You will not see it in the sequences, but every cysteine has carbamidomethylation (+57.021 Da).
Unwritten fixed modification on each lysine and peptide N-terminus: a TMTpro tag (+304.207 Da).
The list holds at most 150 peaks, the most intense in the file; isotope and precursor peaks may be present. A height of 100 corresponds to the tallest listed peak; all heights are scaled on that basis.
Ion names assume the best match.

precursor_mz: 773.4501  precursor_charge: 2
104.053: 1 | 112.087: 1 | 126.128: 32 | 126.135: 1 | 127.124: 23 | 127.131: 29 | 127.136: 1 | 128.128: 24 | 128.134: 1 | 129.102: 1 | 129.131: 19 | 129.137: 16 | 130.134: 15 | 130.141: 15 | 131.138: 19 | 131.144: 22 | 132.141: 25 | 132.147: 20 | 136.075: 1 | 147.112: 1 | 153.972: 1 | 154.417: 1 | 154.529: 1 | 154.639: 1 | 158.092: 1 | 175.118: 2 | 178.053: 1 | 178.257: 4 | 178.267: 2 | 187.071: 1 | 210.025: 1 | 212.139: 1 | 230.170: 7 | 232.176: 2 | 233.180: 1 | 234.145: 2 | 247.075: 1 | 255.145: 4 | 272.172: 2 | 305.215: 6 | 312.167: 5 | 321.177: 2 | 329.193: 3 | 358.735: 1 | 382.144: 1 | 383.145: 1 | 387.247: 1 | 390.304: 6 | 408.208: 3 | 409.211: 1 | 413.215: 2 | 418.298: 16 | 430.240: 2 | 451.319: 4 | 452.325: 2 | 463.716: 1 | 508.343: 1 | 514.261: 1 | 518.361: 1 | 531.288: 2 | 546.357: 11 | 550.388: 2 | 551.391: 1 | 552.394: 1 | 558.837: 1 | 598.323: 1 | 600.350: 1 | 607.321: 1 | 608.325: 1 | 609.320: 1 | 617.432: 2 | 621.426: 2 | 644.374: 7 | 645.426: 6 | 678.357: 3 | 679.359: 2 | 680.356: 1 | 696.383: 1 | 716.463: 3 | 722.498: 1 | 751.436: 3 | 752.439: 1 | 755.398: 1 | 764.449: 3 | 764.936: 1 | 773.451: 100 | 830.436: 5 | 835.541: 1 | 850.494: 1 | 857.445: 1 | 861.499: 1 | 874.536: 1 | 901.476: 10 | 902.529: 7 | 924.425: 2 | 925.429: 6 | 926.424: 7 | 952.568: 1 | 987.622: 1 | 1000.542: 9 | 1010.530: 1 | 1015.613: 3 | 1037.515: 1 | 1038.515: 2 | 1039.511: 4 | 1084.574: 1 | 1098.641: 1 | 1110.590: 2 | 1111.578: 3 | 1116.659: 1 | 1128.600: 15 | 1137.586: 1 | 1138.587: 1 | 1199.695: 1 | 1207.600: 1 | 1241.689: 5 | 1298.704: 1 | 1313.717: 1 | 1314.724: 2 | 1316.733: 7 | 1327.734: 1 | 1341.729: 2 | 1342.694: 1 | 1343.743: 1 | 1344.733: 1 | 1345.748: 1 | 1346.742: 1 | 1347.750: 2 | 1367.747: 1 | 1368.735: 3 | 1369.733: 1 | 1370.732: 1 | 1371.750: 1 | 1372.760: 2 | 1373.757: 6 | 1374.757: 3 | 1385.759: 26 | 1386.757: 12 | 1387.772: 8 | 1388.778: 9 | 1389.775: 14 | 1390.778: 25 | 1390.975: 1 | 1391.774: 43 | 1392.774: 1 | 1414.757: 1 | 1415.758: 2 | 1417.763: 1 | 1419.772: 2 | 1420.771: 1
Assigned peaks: 175.12 (y1 +R); 272.17 (y2 +P); 329.19 (y3 +G); 430.24 (y4 +T); 531.29 (y5 +T); 644.37 (y6 +I); 830.44 (y8 +GE); 901.48 (y9 +A); 1000.54 (y10 +V); 1128.60 (y11 +Q); 418.30 (b1 +L); 546.36 (b2 +Q); 645.43 (b3 +V); 716.46 (b4 +A); 902.53 (b6 +GE); 1015.61 (b7 +I); 1116.66 (b8 +T); 158.09 (y1-NH3); 255.15 (y2-NH3); 312.17 (y3-NH3); 413.22 (y4-NH3); 514.26 (y5-NH3); 755.40 (y7-H2O); 1110.59 (y11-H2O); 1111.58 (y11-NH3); 1098.64 (b8-H2O); 1199.70 (b9-H2O); 390.30 (a1); 518.36 (a2); 617.43 (a3); 874.54 (a6); 987.62 (a7); 764.45 (precursor-H2O(2+)); 764.94 (precursor-NH3(2+)); 773.45 (precursor(2+)); 112.09 (imm R-NH3); 305.22 (intact tag); 126.13 (tag reporter); 126.14 (tag reporter); 127.12 (tag reporter); 127.13 (tag reporter); 127.14 (tag reporter); 128.13 (tag reporter); 128.13 (tag reporter); 129.13 (tag reporter); 129.14 (tag reporter); 130.13 (tag reporter); 130.14 (tag reporter); 131.14 (tag reporter); 131.14 (tag reporter); 132.14 (tag reporter); 132.15 (tag reporter)
Top hit: LQVAGEITTGPR
Reliability: 99%
Molecular formula: C61[13C]7H117N17[15N]2O21; Error: +0.6 ppm; Backbone bonds with an ion: 10 of 11; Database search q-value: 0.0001; Measured neutral mass: 1544.886 Da; Order taken from the database: G5-E6

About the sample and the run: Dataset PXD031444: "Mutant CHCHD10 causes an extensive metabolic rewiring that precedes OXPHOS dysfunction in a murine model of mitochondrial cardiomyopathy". Species of origin: Mus musculus. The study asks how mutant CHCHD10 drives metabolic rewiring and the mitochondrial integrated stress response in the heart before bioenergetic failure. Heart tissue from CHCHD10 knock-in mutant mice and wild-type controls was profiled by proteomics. Sample details: material: heart. Digested with trypsin. Instrument and fragmentation method: Orbitrap Fusion Lumos, HCD.